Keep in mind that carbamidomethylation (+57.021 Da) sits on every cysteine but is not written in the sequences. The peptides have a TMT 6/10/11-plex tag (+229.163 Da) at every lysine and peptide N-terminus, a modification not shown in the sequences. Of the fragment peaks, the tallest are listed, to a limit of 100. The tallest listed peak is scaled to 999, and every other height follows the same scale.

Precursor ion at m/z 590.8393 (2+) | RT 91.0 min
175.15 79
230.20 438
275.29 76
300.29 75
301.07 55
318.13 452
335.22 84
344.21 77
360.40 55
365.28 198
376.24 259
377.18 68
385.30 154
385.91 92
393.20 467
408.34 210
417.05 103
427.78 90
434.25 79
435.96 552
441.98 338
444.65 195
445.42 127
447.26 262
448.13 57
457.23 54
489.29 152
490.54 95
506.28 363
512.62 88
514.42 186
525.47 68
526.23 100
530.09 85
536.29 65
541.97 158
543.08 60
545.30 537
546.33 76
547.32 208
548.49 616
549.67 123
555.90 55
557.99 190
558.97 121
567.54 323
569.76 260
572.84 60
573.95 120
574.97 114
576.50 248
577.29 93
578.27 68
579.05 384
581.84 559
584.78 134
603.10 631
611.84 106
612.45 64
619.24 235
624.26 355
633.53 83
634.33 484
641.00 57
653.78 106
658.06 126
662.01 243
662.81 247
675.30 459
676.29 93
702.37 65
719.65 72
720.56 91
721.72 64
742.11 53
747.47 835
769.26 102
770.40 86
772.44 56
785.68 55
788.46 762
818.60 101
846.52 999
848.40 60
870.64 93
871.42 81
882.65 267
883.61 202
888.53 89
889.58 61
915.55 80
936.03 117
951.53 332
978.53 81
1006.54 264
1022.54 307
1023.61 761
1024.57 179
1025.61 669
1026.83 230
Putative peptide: YLQLVCR (very high, 99%)
Modified residues: only the fixed ones
Elemental formula: C50[13C]4H90N13[15N]O13S
Monoisotopic mass: 1179.6637 Da
Precursor error: +0.3 ppm
Matched intensity: 29%
From protein: Intraflagellar transport protein 88 (PAPYR_3889, A0ABQ8UNH2)
Position in protein: 509-515
Species: Paratrimastix pyriformis
Measured neutral mass: 1179.664 Da
Assignments: y1 175.15 | y2 335.22 | y3 434.25 | y4 547.32 | y5 675.30 | y6 788.46 | b1 393.20 | b2 506.28 | b3 634.33 | b4 747.47 | b5 846.52 | b6 1006.54 | a1 365.28 | a6 978.53 | p-H2O 2+ 581.84 | y5 isotope 676.29

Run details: The analysed material came from Paratrimastix pyriformis. Conditions of this sample: material: cells; tmt channels: differential centrifugation subcellular fractions (LOPIT). Proteins were cut into peptides with trypsin. Precursors were fragmented using CID; instrument: Orbitrap Fusion. The fragment scans are low resolution (about ±0.5 m/z).